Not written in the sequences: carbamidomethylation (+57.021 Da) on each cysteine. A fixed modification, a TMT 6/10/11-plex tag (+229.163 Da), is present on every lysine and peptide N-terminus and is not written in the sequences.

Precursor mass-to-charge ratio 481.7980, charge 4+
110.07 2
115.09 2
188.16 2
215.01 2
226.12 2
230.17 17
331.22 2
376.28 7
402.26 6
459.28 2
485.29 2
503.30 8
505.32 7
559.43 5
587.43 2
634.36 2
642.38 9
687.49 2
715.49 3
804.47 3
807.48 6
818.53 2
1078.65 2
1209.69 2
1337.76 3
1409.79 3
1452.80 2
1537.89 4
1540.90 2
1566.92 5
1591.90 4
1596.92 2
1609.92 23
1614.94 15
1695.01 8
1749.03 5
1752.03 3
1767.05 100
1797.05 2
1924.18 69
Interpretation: KQMSKEEK (prob. 0.90)
Modified residues: only the fixed ones | Chemical formula: C73[13C]16H154N16[15N]4O23S | Theoretical neutral mass: 1923.1635 Da | Share of listed intensity explained: 35% | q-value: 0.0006 | From protein: DNA topoisomerase 1 (TOP1, P11387) | Residues: 317-324 | Organism: Homo sapiens
Fragment assignments: [(230.17, "cleaved tag"), (376.28, "y1"), (505.32, "y2"), (559.43, "a1"), (587.43, "b1"), (634.36, "y3"), (687.49, "a2"), (715.49, "b2"), (818.53, "a3"), (1078.65, "y5"), (1209.69, "y6"), (1337.76, "y7"), (1924.18, "prec")]

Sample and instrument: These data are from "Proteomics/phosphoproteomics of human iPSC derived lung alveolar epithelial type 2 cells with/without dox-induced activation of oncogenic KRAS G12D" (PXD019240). Sample from Homo sapiens. Recorded for this sample: strain: iPSC line with NKX2-1 GFP and SFTPC tdTomato reporters; material: iPSC-derived alveolar epithelial type 2 cells; genotype: doxycycline-inducible KRAS G12D in AAVS1; extract: whole proteome; tmt mix: doxycycline vs vehicle. Digestion enzyme: trypsin. Measured on Q Exactive HF-X. Processing: isotope clusters collapsed and converted to charge 1; other peaks left as measured.